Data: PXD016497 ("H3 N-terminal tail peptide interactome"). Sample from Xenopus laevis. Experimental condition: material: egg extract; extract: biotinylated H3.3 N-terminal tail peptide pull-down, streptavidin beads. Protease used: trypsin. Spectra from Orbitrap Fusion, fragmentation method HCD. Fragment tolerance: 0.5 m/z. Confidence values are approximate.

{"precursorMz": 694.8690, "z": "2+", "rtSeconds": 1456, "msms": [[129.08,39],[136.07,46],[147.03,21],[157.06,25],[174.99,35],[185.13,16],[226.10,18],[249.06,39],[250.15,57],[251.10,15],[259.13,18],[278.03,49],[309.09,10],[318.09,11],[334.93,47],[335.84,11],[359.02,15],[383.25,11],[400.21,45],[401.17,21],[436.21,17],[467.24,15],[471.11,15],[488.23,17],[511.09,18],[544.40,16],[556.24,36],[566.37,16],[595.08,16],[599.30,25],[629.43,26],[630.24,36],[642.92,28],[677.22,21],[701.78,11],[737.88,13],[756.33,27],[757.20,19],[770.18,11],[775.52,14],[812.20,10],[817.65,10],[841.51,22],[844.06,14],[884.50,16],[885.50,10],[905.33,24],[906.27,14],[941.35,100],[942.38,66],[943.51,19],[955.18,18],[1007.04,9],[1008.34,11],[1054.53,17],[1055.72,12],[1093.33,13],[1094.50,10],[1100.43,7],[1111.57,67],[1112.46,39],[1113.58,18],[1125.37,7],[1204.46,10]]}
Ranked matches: {"NYGIGQDIQPKR": "confident"}
PTMs: none
Calculated monoisotopic mass: 1387.7208 Da
Intensity explained: 48%
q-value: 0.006
Observed mass: 1387.723 Da
Assignments:
941.35 → y8
1111.57 → y10
942.38 → y8 isotope
250.15 → a2
278.03 → b2
334.93 → b3
136.07 → imm(Y)
400.21 → y3
1112.46 → y10 isotope
556.24 → y10²⁺
174.99 → y1
756.33 → y6
157.06 → y1-H2O
1054.53 → y9
884.50 → y7
471.11 → y8²⁺
1055.72 → y9 isotope
318.09 → b3-NH3
885.50 → y7 isotope